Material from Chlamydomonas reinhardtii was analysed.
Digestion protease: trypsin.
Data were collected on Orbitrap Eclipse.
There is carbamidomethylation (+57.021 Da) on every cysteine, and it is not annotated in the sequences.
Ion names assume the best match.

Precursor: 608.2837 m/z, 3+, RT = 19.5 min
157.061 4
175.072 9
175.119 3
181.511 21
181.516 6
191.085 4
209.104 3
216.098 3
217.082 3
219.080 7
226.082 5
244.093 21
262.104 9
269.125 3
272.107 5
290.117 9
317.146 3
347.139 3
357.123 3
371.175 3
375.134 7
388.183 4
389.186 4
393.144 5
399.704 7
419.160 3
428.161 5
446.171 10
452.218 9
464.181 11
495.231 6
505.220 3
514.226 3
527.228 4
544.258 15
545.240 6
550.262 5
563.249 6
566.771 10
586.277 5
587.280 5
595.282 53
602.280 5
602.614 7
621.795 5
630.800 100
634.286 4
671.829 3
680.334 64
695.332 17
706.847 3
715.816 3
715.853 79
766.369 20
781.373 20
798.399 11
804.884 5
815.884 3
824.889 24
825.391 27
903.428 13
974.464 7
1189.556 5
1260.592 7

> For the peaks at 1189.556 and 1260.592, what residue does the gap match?
Delta = 71.036; match: alanine (A) (residue mass 71.037).

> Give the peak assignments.
- y14²⁺, 630.800
- y16²⁺, 715.853
- y15²⁺, 680.334
- y13²⁺, 595.282
- y18²⁺ 13C, 825.391
- y18²⁺, 824.889
- b3-H2O, 244.093
- y8, 766.369
- y17²⁺, 781.373
- y7, 695.332
- y9, 903.428
- b5, 464.181
- y12²⁺, 566.771
- b5-H2O, 446.171
- y9²⁺, 452.218
- b2, 175.072
- int. SMA, 290.117
- b3, 262.104
- y10, 974.464
- p-NH3³⁺, 602.614
- b4-H2O, 375.134
- int. SM, 219.080
- y14, 1260.592
- b6, 563.249
- b6-H2O, 545.240
- y13, 1189.556
- y18³⁺, 550.262
- p-H2O³⁺, 602.280
- int. SMA-H2O, 272.107
- y14-H2O²⁺, 621.795
- b4, 393.144
- y13-H2O²⁺, 586.277
- int. SM-CO, 191.085
- int. SMAV, 389.186
- b7, 634.286
- b2-H2O, 157.061
- int. ASSA, 317.146
- int. GGT, 216.098
- y16-H2O²⁺, 706.847
- y1, 175.119
- y18-H2O²⁺, 815.884
- int. AH, 209.104

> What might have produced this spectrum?
SSSMAVAGGTAHASSASTSR
Certainty: secure